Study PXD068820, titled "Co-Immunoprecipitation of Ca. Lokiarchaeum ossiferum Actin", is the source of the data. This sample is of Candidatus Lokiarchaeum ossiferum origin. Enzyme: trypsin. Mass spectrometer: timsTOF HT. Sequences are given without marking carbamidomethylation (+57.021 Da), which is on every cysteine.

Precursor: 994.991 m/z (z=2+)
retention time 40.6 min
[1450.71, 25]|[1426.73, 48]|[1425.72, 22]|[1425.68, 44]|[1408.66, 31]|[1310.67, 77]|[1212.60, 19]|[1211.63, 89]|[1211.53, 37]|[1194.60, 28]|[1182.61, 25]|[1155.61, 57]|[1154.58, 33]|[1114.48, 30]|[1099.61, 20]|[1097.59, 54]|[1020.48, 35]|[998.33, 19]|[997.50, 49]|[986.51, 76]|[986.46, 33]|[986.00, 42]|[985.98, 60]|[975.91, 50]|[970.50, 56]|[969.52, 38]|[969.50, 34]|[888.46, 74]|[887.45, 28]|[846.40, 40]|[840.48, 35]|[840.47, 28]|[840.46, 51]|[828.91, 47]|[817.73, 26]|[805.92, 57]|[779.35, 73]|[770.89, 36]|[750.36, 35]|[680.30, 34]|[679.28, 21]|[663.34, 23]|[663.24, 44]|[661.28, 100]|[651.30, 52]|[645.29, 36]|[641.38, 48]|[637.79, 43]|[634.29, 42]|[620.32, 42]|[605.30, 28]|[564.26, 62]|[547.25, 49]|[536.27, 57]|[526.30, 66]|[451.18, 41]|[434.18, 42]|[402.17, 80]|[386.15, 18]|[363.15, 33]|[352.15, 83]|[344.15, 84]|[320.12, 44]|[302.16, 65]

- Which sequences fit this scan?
  1) ESYALDVGGGAESLNTIHR | 99%

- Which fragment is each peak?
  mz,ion
661.28,b6-H2O
1211.63,y12
352.15,a3
1310.67,y13
526.30,y4
564.26,b5
985.98,precursor-H2O++
536.27,a5
1097.59,y10
651.30,a6
451.18,b4
969.52,y8
1020.48,b11
1154.58,y11
986.46,precursor-NH3++
1408.66,y14-NH3
840.47,y7
1194.60,y12-NH3
1425.72,y14
679.28,b6

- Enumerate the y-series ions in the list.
  y4, y7, y8, y10, y11, y12, y13 and y14.

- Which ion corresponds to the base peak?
  The peak at m/z 661.28 is assigned to b6-H2O, which represents the first 6 residues (ESYALD), charge 1+ after loss of water.